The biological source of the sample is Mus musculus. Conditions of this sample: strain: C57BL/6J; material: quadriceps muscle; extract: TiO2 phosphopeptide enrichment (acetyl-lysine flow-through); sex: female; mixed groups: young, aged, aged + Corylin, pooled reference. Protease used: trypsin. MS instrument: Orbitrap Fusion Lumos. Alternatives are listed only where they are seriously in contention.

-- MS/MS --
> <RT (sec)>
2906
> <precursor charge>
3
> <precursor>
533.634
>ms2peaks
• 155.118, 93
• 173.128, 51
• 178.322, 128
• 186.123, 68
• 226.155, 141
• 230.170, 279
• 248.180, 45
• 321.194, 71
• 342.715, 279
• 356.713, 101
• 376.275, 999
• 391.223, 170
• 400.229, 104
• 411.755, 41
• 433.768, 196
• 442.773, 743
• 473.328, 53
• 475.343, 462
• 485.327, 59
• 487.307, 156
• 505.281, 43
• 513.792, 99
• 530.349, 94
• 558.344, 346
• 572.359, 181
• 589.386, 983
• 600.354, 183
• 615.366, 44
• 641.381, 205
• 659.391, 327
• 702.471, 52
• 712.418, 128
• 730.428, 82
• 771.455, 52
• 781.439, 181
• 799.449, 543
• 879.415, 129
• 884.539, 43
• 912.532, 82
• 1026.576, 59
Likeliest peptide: [TMT6plex]-LGSATAS[Phospho]INVK[TMT6plex]
Certainty: 60%
Not ruled out: [TMT6plex]-LGSAT[Phospho]ASINVK[TMT6plex] (40%)
Source protein: Titin (Ttn, A2ASS6) | Residues: 16254-16264 | Organism: Mus musculus | Observed mass: 1597.880 Da
Peak annotations (first sequence): 230.170 -> tag ion; 376.275 -> y1; 475.343 -> y2; 487.307 -> b3; 530.349 -> a4; 558.344 -> b4; 572.359 -> y3-NH3; 589.386 -> y3; 641.381 -> b5-H2O; 659.391 -> b5; 702.471 -> y4; 712.418 -> b6-H2O; 730.428 -> b6; 799.449 -> b7-H3PO4; 879.415 -> b7-H2O; 912.532 -> b8-H3PO4; 1026.576 -> b9-H3PO4